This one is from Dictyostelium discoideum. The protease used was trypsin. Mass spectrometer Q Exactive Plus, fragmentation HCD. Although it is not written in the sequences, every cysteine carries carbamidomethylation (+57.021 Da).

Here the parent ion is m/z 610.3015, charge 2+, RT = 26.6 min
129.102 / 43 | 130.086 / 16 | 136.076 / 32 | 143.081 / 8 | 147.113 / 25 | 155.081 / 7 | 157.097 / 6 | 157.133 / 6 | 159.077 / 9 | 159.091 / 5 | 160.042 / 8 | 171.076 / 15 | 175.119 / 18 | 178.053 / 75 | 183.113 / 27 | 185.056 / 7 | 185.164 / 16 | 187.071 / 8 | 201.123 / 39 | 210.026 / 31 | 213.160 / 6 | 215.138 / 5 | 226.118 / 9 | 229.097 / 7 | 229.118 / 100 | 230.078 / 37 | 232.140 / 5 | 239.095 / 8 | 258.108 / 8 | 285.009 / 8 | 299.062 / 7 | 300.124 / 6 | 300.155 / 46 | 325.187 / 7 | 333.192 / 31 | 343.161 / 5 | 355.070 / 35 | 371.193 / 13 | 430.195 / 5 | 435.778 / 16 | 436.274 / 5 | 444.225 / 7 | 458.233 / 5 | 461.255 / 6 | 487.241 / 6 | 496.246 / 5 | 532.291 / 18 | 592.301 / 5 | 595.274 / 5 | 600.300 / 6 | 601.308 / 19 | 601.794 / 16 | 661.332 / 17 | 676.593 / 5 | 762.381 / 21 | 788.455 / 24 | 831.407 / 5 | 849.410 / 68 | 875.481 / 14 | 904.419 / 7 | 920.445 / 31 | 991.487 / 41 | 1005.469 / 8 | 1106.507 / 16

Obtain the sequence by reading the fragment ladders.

The neutral mass calculated from the precursor m/z 610.3015 and charge 2+ is 1218.588 Da.

Reading the y ions from the C-terminus, with water plus a proton (19.018) as the start:
y1 147.113: +128.095 = K
y2 333.192: +186.079 = W
y3 461.255: +128.063 = Q
y4 532.291: +71.036 = A
y5 661.332: +129.041 = E
y6 762.381: +101.049 = T
y7 849.410: +87.029 = S
y8 920.445: +71.035 = A
y9 991.487: +71.042 = A
y10 1106.507: +115.020 = D
Step from the final y ion to the whole peptide (MH+): 113.09 = L/I

b ladder, starting at 1.007 for a proton, read from the N-terminus:
b2 229.118: +228.111 = a mass that would fit D + L/I, or E + V, or M + P
b3 300.155: +71.037 = A
b4 371.193: +71.038 = A
b5 458.233: +87.040 = S

Sequence matched: LDAASTEAQWK (theoretical mass 1218.588 Da). The ladders do not distinguish L from I.

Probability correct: 99%
Annotation: {"y1-H2O": 129.102, "y1-NH3": 130.086, "AA internal": 143.081, "y1": 147.113, "AS internal": 159.077, "W immonium": 159.091, "DA internal": 187.071, "a2": 201.123, "b2": 229.118, "DAA internal": 258.108, "b3": 300.155, "y2": 333.192, "b4": 371.193, "TEAQ internal": 430.195, "y3-NH3": 444.225, "b5": 458.233, "y3": 461.255, "y9-H2O²⁺": 487.241, "y9²⁺": 496.246, "y4": 532.291, "precursor-NH3²⁺": 601.794, "y5": 661.332, "y6": 762.381, "y7-H2O": 831.407, "y7": 849.410, "y8": 920.445, "y9": 991.487, "y10": 1106.507}